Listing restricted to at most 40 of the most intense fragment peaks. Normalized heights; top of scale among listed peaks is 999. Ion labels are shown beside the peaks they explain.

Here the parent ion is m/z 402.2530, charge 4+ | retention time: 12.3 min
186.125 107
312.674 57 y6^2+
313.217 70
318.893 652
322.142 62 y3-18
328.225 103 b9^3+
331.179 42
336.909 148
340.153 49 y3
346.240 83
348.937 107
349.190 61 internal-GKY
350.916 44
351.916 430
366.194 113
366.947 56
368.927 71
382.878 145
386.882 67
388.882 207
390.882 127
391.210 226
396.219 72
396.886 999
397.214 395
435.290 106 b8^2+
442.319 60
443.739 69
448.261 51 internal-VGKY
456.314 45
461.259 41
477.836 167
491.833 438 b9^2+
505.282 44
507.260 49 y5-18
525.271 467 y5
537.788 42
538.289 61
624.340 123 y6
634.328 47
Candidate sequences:
* AKRTKKVGIVGKYGT	90%
Elemental formula: C72H128N22O19; Calculated mass: 1604.9726 Da; Mass error: +6.4 ppm; Protein's organism: Homo sapiens; Residues whose order the peaks leave open: A1-G8, G11-K12, Y13-T15

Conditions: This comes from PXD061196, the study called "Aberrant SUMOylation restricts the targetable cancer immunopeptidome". Organism(s): Homo sapiens. Protease digestion: not performed. Measured on Q Exactive (HCD).